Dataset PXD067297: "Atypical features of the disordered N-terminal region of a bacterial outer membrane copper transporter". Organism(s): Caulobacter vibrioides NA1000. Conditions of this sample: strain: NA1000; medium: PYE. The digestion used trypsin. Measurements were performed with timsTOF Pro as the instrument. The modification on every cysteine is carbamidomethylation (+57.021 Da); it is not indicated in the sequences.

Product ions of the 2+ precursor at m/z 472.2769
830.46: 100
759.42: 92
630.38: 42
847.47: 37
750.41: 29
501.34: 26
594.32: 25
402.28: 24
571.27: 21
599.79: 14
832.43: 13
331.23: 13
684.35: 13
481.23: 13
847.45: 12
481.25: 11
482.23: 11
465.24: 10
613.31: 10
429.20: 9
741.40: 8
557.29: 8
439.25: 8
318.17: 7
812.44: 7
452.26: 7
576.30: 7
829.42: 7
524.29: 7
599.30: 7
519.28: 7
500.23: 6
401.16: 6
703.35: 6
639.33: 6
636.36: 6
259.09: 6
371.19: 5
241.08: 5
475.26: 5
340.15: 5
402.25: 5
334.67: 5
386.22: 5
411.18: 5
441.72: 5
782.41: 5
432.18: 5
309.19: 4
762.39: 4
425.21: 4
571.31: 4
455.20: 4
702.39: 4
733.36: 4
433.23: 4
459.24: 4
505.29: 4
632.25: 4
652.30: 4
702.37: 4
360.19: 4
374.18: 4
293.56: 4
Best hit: IAEEVAALK
Estimated probability: 0.99
PTMs: none | Molecular formula: C42H74N10O14 | Monoisotopic mass: 942.5386 Da | Precursor error: +0.7 ppm | Matched intensity: 46% | Cleavages seen: 7 of 8 | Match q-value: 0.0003 | Taxon: Caulobacter vibrioides
Labelled peaks: 241.08: int EE-H2O | 259.09: int EE | 331.23: y3 | 371.19: int EVAA | 402.28: y4 | 429.20: int AEEV | 501.34: y5 | 613.31: b6 | 630.38: y6 | 684.35: b7 | 759.42: y7 | 812.44: y8-H2O | 830.46: y8